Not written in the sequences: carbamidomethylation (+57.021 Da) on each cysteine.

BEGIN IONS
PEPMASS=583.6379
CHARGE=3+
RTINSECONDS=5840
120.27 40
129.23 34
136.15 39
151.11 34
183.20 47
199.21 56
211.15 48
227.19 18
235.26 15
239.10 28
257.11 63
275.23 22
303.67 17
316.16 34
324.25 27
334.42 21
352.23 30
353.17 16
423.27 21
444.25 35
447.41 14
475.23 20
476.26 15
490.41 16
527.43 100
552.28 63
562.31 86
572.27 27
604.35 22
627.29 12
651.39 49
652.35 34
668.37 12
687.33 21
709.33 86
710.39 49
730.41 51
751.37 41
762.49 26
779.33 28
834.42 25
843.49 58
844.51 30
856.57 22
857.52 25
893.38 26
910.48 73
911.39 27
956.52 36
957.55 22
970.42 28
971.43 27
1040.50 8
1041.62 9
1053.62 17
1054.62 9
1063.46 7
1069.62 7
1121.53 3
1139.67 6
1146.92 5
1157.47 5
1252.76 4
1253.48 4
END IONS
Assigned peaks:
- y3 +GAK, 275.23
- y5 +SL, 475.23
- y6 +S, 562.31
- y7 +F, 709.33
- y8 +F, 856.57
- y9 +N, 970.42
- b2 +TH, 239.10
- b3 +L, 352.23
- b4 +A, 423.27
- b5 +E, 552.28
- b6 +V, 651.39
- b7 +Q, 779.33
- b8 +N, 893.38
- b8++, 447.41
- b9 +F, 1040.50
- y3-H2O, 257.11
- a2, 211.15
- a3, 324.25
- y7 isotope, 710.39
Top candidate: THLAEVQNFFSSLGAK (99%)
Precursor error: +1.4 ppm
Bond coverage: 11 of 15
Protein match: Leucyl-cystinyl aminopeptidase (lnpep, A0A2R8QBK0)
Taxon: Danio rerio
Observed mass: 1747.892 Da
Order not shown by the fragments: T1-H2, S12-L13, G14-K16

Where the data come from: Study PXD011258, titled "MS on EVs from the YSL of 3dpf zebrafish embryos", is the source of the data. The biological source of the sample is Danio rerio. Experimental condition: material: extracellular vesicles. The protease here was trypsin. Acquired on LTQ Orbitrap with HCD. Expect fragment mass errors of up to 0.5 m/z.